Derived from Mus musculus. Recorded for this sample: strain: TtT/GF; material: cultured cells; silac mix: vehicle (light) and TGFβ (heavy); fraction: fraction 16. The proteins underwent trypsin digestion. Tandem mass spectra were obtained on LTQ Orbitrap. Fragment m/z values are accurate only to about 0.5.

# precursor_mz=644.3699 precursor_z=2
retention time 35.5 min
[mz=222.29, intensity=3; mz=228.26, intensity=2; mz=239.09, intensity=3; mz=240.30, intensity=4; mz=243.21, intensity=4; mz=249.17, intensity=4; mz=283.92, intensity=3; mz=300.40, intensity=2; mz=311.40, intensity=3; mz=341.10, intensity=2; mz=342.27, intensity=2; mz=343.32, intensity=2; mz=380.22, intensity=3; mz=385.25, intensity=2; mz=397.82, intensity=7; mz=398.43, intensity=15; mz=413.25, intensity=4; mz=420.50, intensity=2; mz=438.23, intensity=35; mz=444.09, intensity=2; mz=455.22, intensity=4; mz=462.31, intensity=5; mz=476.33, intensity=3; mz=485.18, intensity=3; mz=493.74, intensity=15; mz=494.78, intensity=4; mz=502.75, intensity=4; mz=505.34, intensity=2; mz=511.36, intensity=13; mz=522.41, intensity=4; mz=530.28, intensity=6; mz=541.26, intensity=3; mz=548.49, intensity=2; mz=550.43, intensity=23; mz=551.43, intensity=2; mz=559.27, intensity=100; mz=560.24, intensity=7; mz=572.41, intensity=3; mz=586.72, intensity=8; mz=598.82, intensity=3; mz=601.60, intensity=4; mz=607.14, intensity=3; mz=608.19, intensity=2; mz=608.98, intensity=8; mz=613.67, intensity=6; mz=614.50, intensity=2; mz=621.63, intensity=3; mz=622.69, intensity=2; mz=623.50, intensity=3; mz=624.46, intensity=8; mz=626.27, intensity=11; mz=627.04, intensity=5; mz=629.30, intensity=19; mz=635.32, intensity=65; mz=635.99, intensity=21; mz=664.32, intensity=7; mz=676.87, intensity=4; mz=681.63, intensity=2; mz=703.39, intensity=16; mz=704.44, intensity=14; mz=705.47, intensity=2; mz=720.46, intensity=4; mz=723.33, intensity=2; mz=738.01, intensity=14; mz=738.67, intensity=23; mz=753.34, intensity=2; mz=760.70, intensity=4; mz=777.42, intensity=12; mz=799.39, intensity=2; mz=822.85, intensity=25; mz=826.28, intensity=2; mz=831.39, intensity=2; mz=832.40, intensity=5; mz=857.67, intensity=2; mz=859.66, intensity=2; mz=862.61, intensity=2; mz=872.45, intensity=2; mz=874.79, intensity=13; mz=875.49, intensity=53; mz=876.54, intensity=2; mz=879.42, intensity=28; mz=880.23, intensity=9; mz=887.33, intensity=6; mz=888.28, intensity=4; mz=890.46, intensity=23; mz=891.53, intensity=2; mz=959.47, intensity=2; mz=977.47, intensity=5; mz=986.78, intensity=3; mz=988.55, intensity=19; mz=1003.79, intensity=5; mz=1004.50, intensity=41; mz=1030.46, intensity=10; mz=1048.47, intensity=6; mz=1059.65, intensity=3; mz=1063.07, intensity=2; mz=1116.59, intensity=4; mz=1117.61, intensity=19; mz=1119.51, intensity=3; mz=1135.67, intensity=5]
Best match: AVIEHNLLSASK(+6) [99%]
Mods: a heavy SILAC label on K12
Elemental formula: C50[13C]6H96N16O18
Calculated mass: 1286.7290 Da
Mass error: -2.9 ppm
Share of listed intensity explained: 53%
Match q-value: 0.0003
Protein: COP9 signalosome complex subunit 4 (Cops4, O88544)
Protein positions: 303-314
Species: Mus musculus
Stretches of unproven order: H5-N6
Fragment assignments: y2 at 240.30, y4-H2O at 380.22, a4 at 385.25, y4 at 398.43, b4 at 413.25, y8(2+) at 438.23, y9-H2O(2+) at 493.74, y5 at 511.36, b5 or y10-H2O(2+) at 550.43, y10(2+) at 559.27, y11(2+) at 608.98, y6 at 624.46, precursor-H2O(2+) at 635.32, b6 at 664.32, y7-H2O at 720.46, b7 at 777.42, b8-H2O at 872.45, y8 at 875.49, y8 iso1 at 876.54, b8 at 890.46, b8 iso1 at 891.53, b9-H2O at 959.47, b9 at 977.47, y9 at 1004.50, y10 at 1117.61, b11 at 1135.67